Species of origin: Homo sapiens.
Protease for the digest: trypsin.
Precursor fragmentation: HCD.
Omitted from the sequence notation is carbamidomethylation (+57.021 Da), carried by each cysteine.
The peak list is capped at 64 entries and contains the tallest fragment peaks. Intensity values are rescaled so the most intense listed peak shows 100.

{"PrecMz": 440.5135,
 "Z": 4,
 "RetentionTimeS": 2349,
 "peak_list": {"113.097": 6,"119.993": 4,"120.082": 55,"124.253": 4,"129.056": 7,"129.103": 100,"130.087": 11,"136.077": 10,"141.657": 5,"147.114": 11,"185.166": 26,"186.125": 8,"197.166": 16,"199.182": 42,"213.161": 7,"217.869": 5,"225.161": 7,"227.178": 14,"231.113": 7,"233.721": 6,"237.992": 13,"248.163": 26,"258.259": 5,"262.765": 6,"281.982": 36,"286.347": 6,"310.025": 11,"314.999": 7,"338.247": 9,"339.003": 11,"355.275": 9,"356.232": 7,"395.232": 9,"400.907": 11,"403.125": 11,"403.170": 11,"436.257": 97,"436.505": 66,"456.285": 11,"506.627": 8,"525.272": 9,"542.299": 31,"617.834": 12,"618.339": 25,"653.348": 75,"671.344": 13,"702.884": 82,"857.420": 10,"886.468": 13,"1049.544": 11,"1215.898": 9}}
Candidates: {"KLIVAGKYSKEFFTK": 0.99}
Modifications: none
Mass error: +9.6 ppm
Explained intensity: 76%
Cleavages seen: 11 of 14
Source protein: SRSF protein kinase 1 (SRPK1, Q96SB4)
Residues: 579-593
Order taken from the database: K1-L2, G6-K7, S9-K10
Identified fragments: 120.082 = Imm-F; 129.103 = y1-H2O; 130.087 = y1-NH3; 136.077 = Imm-Y; 147.114 = y1; 185.166 = internal IV-CO; 186.125 = internal GK; 199.182 = internal LI-CO; 213.161 = internal IV; 225.161 = b2-NH3; 227.178 = internal LI; 248.163 = y2; 338.247 = b3-NH3; 355.275 = b3; 356.232 = internal VAGK; 395.232 = y3; 436.257 = precursor-NH3++++; 436.505 = precursor-NH3++++ iso1; 506.627 = y13+++; 525.272 = y8++; 542.299 = y4; 617.834 = y10++; 653.348 = y11++; 671.344 = y5; 702.884 = y12++; 886.468 = y7; 1049.544 = y8